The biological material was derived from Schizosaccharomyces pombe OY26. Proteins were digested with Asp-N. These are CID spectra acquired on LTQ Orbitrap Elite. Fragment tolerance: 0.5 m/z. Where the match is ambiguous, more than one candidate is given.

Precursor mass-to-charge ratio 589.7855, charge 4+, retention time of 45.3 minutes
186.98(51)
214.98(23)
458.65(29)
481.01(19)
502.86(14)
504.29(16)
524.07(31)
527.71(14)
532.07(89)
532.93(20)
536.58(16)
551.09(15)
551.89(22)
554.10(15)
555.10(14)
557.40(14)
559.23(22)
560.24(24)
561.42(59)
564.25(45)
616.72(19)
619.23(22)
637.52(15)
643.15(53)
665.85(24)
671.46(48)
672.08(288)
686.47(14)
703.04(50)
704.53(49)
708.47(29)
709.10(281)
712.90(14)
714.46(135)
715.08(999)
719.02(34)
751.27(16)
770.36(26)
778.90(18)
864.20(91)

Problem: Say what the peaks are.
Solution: 864.20 = y15^2+; 672.08 = y18^3+; 715.08 = y19^3+; 214.98 = b2; 186.98 = a2

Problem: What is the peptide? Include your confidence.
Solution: DVESAKPENLEHC(+57.02)KSAVRSAE - near certain

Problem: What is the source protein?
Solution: Meiotically up-regulated gene 64 protein (mug64, Q10253), residues 216 to 236.